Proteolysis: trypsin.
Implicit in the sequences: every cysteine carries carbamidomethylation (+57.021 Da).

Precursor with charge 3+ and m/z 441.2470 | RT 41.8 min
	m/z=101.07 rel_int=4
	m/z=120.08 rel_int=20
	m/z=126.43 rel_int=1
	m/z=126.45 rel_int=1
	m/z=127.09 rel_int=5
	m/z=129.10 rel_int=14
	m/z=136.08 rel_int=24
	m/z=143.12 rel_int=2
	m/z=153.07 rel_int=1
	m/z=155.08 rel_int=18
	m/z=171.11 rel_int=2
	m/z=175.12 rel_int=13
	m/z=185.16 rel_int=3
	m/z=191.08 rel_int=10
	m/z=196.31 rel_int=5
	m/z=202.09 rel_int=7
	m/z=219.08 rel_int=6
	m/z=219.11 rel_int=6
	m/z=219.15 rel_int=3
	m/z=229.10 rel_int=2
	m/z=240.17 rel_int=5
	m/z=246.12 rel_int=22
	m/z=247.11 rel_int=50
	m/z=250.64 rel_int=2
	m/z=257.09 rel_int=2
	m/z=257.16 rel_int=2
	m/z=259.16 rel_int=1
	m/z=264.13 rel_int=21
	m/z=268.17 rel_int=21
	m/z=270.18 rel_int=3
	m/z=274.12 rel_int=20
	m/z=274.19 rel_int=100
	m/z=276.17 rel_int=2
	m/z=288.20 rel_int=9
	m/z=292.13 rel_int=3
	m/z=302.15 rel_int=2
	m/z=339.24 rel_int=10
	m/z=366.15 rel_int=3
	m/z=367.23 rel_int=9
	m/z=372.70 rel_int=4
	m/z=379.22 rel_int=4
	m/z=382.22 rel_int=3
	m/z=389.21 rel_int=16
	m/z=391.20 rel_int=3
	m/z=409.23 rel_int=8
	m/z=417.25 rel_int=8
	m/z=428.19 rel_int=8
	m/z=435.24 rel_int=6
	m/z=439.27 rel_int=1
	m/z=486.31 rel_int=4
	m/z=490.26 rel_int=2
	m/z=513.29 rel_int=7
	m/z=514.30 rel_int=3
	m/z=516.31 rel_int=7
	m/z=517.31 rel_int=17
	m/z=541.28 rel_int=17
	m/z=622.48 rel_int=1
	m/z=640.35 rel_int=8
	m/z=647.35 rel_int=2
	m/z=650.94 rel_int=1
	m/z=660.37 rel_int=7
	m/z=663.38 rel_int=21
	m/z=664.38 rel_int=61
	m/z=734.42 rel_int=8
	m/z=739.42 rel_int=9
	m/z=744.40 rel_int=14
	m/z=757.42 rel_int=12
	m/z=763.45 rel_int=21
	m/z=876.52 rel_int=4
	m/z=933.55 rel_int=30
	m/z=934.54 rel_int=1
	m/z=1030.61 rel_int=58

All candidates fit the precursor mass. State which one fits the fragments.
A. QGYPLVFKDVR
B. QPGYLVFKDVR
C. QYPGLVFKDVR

C
Per candidate, the matched b and y ions number 9 for A, 9 for B and 12 for C.

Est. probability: 0.99
Marked peaks: a1 = 101.07; immonium F = 120.08; int. PG-CO = 127.09; immonium Y = 136.08; int. GL-CO = 143.12; int. PG = 155.08; int. GL = 171.11; y1 = 175.12; y4-NH3++ = 250.64; y2-NH3 = 257.16; y4++ = 259.16; a2 = 264.13; int. PGL = 268.17; int. GLV = 270.18; b2-H2O = 274.12; y2 = 274.19; int. FK = 276.17; b2 = 292.13; int. PGLV = 367.23; y6++ = 382.22; y3 = 389.21; int. FKD = 391.20; b4-H2O = 428.19; precursor-H2O+++ = 435.24; int. VFKD = 490.26; y4 = 517.31; b5-H2O = 541.28; b6-H2O = 640.35; y5-NH3 = 647.35; y5 = 664.38; y6 = 763.45; y7 = 876.52; y8 = 933.55; y9 = 1030.61
Probable co-eluting peptide: M(ox)AFVELR (2+, m/z 441.23): b2 = 219.08; y2 = 288.20; b3 = 366.15; y3 = 417.25; y4 = 516.31; y5 = 663.38; y6 = 734.42